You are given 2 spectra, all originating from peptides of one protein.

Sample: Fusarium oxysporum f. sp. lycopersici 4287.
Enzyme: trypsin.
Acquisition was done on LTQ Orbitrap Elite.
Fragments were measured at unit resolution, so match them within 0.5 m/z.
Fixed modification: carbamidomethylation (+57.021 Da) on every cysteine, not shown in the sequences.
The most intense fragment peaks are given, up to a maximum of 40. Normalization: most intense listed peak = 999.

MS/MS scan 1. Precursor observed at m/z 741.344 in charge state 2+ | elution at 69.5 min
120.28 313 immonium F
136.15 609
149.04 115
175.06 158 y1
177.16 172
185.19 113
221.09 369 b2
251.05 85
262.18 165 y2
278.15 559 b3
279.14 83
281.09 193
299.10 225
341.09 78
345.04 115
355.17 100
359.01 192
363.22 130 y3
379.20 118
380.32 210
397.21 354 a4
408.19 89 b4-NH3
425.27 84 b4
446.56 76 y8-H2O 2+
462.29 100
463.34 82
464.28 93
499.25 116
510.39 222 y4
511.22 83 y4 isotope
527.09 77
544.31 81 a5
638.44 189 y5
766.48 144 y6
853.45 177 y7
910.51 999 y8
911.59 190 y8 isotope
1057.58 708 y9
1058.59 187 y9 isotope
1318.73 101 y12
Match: YGGFFGSQQFTSR
Confidence: 99%

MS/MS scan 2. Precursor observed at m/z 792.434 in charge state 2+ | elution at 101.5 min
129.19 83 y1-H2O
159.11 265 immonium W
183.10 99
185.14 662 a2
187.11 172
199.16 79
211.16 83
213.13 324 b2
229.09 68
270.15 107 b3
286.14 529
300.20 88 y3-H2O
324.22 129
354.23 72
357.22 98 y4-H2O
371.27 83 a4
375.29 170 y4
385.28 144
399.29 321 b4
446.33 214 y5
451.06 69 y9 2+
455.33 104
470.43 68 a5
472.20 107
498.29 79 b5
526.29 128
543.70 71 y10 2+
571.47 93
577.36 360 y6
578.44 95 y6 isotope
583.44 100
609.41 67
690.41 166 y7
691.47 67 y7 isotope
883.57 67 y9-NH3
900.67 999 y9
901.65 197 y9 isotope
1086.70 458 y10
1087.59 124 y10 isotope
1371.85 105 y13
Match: IVGEVWPLIMAGGNK
Confidence: 99%

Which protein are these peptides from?
Rhodanese domain-containing protein (FOXG_17741, A0A0J9UG34).

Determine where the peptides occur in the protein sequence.
YGGFFGSQQFTSR (337-349), IVGEVWPLIMAGGNK (563-577).

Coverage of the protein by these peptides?
covered=28; length=877 residues; coverage=3%